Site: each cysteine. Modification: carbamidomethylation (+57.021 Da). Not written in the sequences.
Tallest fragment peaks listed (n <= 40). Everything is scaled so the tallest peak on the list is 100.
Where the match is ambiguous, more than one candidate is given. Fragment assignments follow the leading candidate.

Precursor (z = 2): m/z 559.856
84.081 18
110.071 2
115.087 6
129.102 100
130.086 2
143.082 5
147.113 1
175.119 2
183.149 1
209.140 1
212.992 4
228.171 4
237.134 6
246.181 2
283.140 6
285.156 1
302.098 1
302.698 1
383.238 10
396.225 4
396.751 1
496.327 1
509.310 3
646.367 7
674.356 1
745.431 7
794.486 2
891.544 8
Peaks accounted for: 147.113 [y(1)], 246.181 [y(2)], 383.238 [y(3)], 496.327 [y(4)], 794.486 [y(7)], 891.544 [y(8)], 228.171 [b(2)], 129.102 [y(1)-H2O], 130.086 [y(1)-NH3], 84.081 [K-NH3 immonium], 110.071 [H immonium]
Call: VKPGQLIHVK (fairly high)
Formula: C52H91N15O12
Calculated monoisotopic mass: 1117.6972 Da
Intensity explained: 71%
Bonds covered: 6 of 9
Observed mass: 1117.697 Da
Order taken from the database: V1-K2, G4-L6

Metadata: Source organism: Microbacterium sp. LEw-1055. Digestion: trypsin. Instrument | Q Exactive HF.